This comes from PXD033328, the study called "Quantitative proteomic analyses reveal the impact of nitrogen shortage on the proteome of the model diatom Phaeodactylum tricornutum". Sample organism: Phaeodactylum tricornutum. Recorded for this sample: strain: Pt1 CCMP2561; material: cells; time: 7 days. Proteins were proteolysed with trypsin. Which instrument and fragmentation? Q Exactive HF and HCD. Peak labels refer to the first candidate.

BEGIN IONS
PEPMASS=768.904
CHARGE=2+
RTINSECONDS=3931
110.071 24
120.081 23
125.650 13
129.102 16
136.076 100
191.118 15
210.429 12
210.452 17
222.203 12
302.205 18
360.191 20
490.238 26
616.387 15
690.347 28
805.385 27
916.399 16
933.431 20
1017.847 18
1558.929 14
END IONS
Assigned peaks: 490.238 -> y5 | 690.347 -> y7 +SL | 805.385 -> y8 +D | 933.431 -> y9 +Q | 916.399 -> y9-NH3 | 360.191 -> b3-H2O | 136.076 -> imm. Y
Sequence: LTYLLQDSLGGNSR 0.90
Molecular formula: C66H109N19O23
Theoretical neutral mass: 1535.7944 Da
Intensity explained: 54%
Backbone bonds with an ion: 4 of 13
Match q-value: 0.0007
Taxon: Phaeodactylum tricornutum
Precursor neutral mass: 1535.793 Da
Order not shown by the fragments: L1-L5, S8-L9, G10-R14